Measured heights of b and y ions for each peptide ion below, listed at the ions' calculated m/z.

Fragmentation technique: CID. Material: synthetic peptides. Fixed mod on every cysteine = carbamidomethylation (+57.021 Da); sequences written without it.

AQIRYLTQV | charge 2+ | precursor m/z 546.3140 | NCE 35
200.103 <9> "b2" | 246.145 <10> "y2" | 313.187 <3> "b3" | 316.679 <1> "b5++" | 347.193 <25> "y3" | 373.221 <2> "b6++" | 390.224 <1> "y6++" | 423.745 <9> "b7++" |
446.766 <1> "y7++" | 460.277 <2> "y4" | 469.288 <14> "b4" | 487.775 <100> "b8++" | 623.340 <6> "y5" | 632.352 <5> "b5" | 745.436 <61> "b6" | 779.441 <11> "y6" |
846.483 <36> "b7" | 892.525 <14> "y7" | 974.542 <6> "b8"

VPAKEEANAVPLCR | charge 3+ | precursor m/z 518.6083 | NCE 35
175.119 <1> "y1" | 197.128 <1> "b2" | 198.634 <1> "b4++" | 224.620 <1> "y3++" | 263.155 <1> "b5++" | 268.166 <1> "b3" | 273.147 <15> "y4++" | 322.681 <3> "y5++" |
335.150 <2> "y2" | 358.200 <1> "y6++" | 363.195 <1> "b7++" | 396.261 <1> "b4" | 415.221 <1> "y7++" | 420.217 <2> "b8++" | 448.234 <4> "y3" | 455.735 <14> "b9++" |
505.269 <43> "b10++" | 515.261 <1> "y9++" | 525.303 <1> "b5" | 545.286 <100> "y4" | 553.796 <1> "b11++" | 579.782 <1> "y10++" | 610.338 <1> "b12++" | 643.830 <1> "y11++" |
644.355 <4> "y5" | 654.346 <2> "b6" | 679.348 <5> "y12++" | 690.353 <1> "b13++" | 715.392 <1> "y6" | 725.383 <2> "b7" | 727.875 <5> "y13++" | 829.435 <1> "y7" |
839.426 <1> "b8" | 900.472 <1> "y8" | 910.463 <8> "b9" | 1009.531 <5> "b10" | 1029.515 <1> "y9"

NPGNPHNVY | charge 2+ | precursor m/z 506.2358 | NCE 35
182.081 <8> "y1" | 212.103 <7> "b2" | 266.629 <1> "y4++" | 269.124 <7> "b3" | 281.150 <5> "y2" | 309.143 <3> "b6++" | 315.156 <1> "y5++" | 366.165 <24> "b7++" |
372.177 <1> "y6++" | 383.167 <13> "b4" | 395.193 <2> "y3" | 400.688 <3> "y7++" | 415.699 <100> "b8++" | 449.214 <79> "y8++" | 532.251 <6> "y4" | 617.279 <7> "b6" |
629.304 <38> "y5" | 731.322 <6> "b7" | 743.347 <10> "y6" | 800.369 <15> "y7" | 830.390 <7> "b8" | 897.421 <1> "y8"

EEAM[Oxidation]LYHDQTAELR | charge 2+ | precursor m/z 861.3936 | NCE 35
259.092 <3> "b2" | 288.203 <16> "y2" | 330.130 <3> "b3" | 417.246 <10> "y3" | 477.165 <3> "b4" | 485.241 <3> "y8++" | 488.283 <7> "y4" | 503.203 <2> "b8++" |
566.773 <5> "y9++" | 589.330 <13> "y5" | 590.249 <9> "b5" | 623.315 <8> "y10++" | 653.274 <2> "b11++" | 696.832 <12> "y11++" | 717.389 <41> "y6" | 717.796 <41> "b12++" |
732.351 <45> "y12++" | 753.312 <10> "b6" | 774.338 <4> "b13++" | 832.416 <53> "y7" | 890.371 <14> "b7" | 969.475 <100> "y8" | 1005.398 <18> "b8" | 1132.538 <76> "y9" |
1133.457 <18> "b9" | 1234.505 <5> "b10" | 1245.622 <25> "y10" | 1305.542 <10> "b11" | 1434.584 <16> "b12" | 1463.695 <1> "y12" | 1547.668 <5> "b13"

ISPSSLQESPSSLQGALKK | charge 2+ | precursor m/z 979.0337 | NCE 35
275.208 <1> "y2" | 298.176 <1> "b3" | 385.208 <1> "b4" | 388.292 <1> "y3" | 459.329 <1> "y4" | 472.240 <1> "b5" | 514.809 <1> "y10++" | 516.350 <4> "y5" |
558.325 <1> "y11++" | 585.324 <2> "b6" | 644.409 <2> "y6" | 686.875 <1> "y13++" | 713.383 <3> "b7" | 743.417 <2> "y14++" | 757.493 <3> "y7" | 786.933 <5> "y15++" |
830.449 <2> "y16++" | 842.425 <6> "b8" | 844.525 <3> "y8" | 878.976 <100> "y17++" | 905.981 <2> "b18++" | 922.492 <9> "y18++" | 929.457 <5> "b9" | 931.557 <2> "y9" |
1026.510 <1> "b10" | 1028.610 <31> "y10" | 1113.542 <1> "b11" | 1115.642 <33> "y11" | 1200.574 <1> "b12" | 1244.684 <18> "y12" | 1313.658 <2> "b13" | 1372.743 <13> "y13" |
1441.717 <2> "b14" | 1485.827 <4> "y14" | 1498.738 <1> "b15" | 1569.776 <2> "b16" | 1572.859 <2> "y15" | 1659.891 <1> "y16" | 1682.859 <3> "b17" | 1756.944 <1> "y17" |
1810.954 <1> "b18" | 1843.976 <1> "y18"

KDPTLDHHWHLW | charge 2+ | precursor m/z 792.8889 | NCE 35
244.129 <3> "b2" | 318.181 <4> "y2" | 341.182 <1> "b3" | 404.203 <1> "b7++" | 442.230 <1> "b4" | 455.240 <8> "y3" | 458.222 <1> "y6++" | 515.736 <1> "y7++" |
555.314 <7> "b5" | 565.773 <1> "b9++" | 572.278 <2> "y8++" | 622.802 <4> "y9++" | 634.302 <21> "b10++" | 641.319 <10> "y4" | 670.341 <23> "b6" | 671.328 <100> "y10++" |
690.844 <89> "b11++" | 728.841 <22> "y11++" | 778.378 <8> "y5" | 807.400 <5> "b7" | 915.437 <29> "y6" | 944.458 <11> "b8" | 1030.464 <8> "y7" | 1130.538 <14> "b9" |
1143.548 <2> "y8" | 1244.596 <1> "y9" | 1267.597 <4> "b10" | 1341.649 <19> "y10" | 1380.681 <1> "b11" | 1456.676 <2> "y11"

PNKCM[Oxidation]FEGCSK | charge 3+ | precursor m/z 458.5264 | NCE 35
147.113 <2> "y1" | 212.103 <8> "b2" | 226.102 <2> "y4++" | 234.145 <3> "y2" | 250.618 <1> "b4++" | 290.623 <1> "y5++" | 324.136 <3> "b5++" | 340.198 <2> "b3" |
364.158 <3> "y6++" | 394.175 <3> "y3" | 397.670 <5> "b6++" | 437.675 <100> "y7++" | 451.197 <39> "y4" | 490.702 <2> "b8++" | 500.229 <3> "b4" | 517.691 <10> "y8++" |
570.717 <2> "b9++" | 580.240 <28> "y5" | 581.738 <31> "y9++" | 614.233 <4> "b10++" | 638.760 <97> "y10++" | 647.264 <2> "b5" | 727.308 <16> "y6" | 794.332 <1> "b6" |
874.343 <2> "y7" | 923.375 <1> "b7" | 980.396 <1> "b8" | 1034.374 <5> "y8" | 1140.427 <1> "b9"

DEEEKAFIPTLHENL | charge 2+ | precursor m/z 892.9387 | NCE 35
374.119 <1> "b3" | 375.187 <1> "y3" | 412.219 <1> "y7++" | 425.185 <1> "b7++" | 503.162 <5> "b4" | 512.246 <11> "y4" | 530.253 <1> "b9++" | 542.295 <1> "y9++" |
580.777 <1> "b10++" | 625.330 <3> "y5" | 631.257 <4> "b5" | 637.319 <1> "b11++" | 641.861 <3> "y11++" | 702.294 <9> "b6" | 705.849 <7> "b12++" | 706.383 <7> "y12++" |
726.378 <3> "y6" | 770.370 <19> "b13++" | 770.904 <19> "y13++" | 823.431 <100> "y7" | 827.391 <20> "b14++" | 835.425 <13> "y14++" | 849.362 <13> "b7" | 936.515 <16> "y8" |
962.447 <53> "b8" | 1059.499 <2> "b9" | 1083.583 <12> "y9" | 1154.620 <14> "y10" | 1160.547 <2> "b10" | 1273.631 <8> "b11" | 1282.715 <3> "y11" | 1410.690 <3> "b12" |
1411.758 <2> "y12" | 1539.733 <1> "b13" | 1540.801 <1> "y13"

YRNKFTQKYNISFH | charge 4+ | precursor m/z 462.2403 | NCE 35
152.076 <1> "y2++" | 156.077 <30> "y1" | 237.131 <1> "b5+++" | 252.134 <2> "y4++" | 281.658 <6> "b4++" | 303.145 <15> "y2" | 303.492 <15> "y7+++" | 309.156 <1> "y5++" |
313.500 <9> "b7+++" | 320.172 <7> "b2" | 346.179 <54> "y8+++" | 355.193 <72> "b5++" | 356.198 <7> "b8+++" | 379.861 <3> "y9+++" | 390.177 <57> "y3" | 405.716 <14> "b6++" |
410.552 <20> "b9+++" | 428.884 <22> "y10+++" | 434.215 <21> "b3" | 448.567 <4> "b10+++" | 454.735 <6> "y7++" | 469.746 <5> "b7++" | 471.582 <24> "y11+++" | 486.261 <7> "b11+++" |
503.261 <25> "y4" | 509.597 <21> "y12+++" | 515.272 <5> "b12+++" | 518.764 <9> "y8++" | 533.793 <31> "b8++" | 561.630 <6> "y13+++" | 562.310 <44> "b4" | 564.295 <33> "b13+++" |
569.288 <100> "y9++" | 615.325 <25> "b9++" | 617.304 <19> "y5" | 642.822 <35> "y10++" | 672.346 <16> "b10++" | 706.870 <3> "y11++" | 709.378 <3> "b5" | 728.888 <7> "b11++" |
763.891 <7> "y12++" | 772.404 <14> "b12++" | 780.367 <17> "y6" | 810.426 <1> "b6" | 908.462 <8> "y7" | 938.484 <2> "b7" | 1036.521 <1> "y8" | 1066.579 <1> "b8"

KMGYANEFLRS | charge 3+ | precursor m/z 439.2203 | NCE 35
159.086 <1> "b3++" | 188.121 <1> "y3++" | 240.617 <1> "b4++" | 260.143 <3> "b2" | 261.655 <18> "y4++" | 262.151 <27> "y2" | 276.136 <3> "b5++" | 317.164 <4> "b3" |
326.177 <6> "y5++" | 333.157 <9> "b6++" | 375.235 <100> "y3" | 383.198 <23> "y6++" | 397.679 <44> "b7++" | 418.717 <6> "y7++" | 471.213 <19> "b8++" | 480.228 <9> "b4" |
500.248 <1> "y8++" | 522.303 <60> "y4" | 527.755 <3> "b9++" | 551.265 <14> "b5" | 594.279 <3> "y10++" | 605.805 <19> "b10++" | 651.346 <12> "y5" | 665.308 <10> "b6" |
765.389 <1> "y6" | 794.350 <12> "b7" | 836.426 <1> "y7" | 941.419 <1> "b8" | 1056.511 <1> "y9"

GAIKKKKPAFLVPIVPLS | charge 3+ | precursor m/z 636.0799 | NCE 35
219.134 <1> "y2" | 242.150 <1> "b3" | 316.187 <12> "y3" | 370.245 <1> "b4" | 415.255 <1> "y4" | 426.295 <1> "b8++" | 498.340 <1> "b5" | 535.348 <1> "b10++" |
591.890 <3> "b11++" | 625.392 <3> "y6" | 626.435 <5> "b6" | 641.424 <1> "b12++" | 724.460 <2> "y7" | 746.492 <3> "b14++" | 754.530 <1> "b7" | 796.027 <100> "b15++" |
837.544 <1> "y8" | 844.553 <5> "b16++" | 889.587 <1> "y16++" | 901.095 <5> "b17++" | 922.620 <1> "b9" | 925.106 <1> "y17++" | 984.613 <1> "y9" | 1055.650 <1> "y10" |
1069.688 <4> "b10" | 1152.703 <1> "y11" | 1182.772 <1> "b11" | 1280.798 <1> "y12" | 1281.841 <1> "b12"

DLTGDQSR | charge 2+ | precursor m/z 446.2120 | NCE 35
175.119 <30> "y1" | 229.118 <36> "b2" | 253.122 <1> "y4++" | 262.151 <6> "y2" | 330.166 <21> "b3" | 332.156 <42> "y6++" | 387.187 <4> "b4" | 388.698 <6> "y7++" |
390.210 <9> "y3" | 502.214 <5> "b5" | 505.237 <8> "y4" | 562.258 <48> "y5" | 630.273 <5> "b6" | 663.306 <100> "y6" | 717.305 <8> "b7" | 776.390 <1> "y7"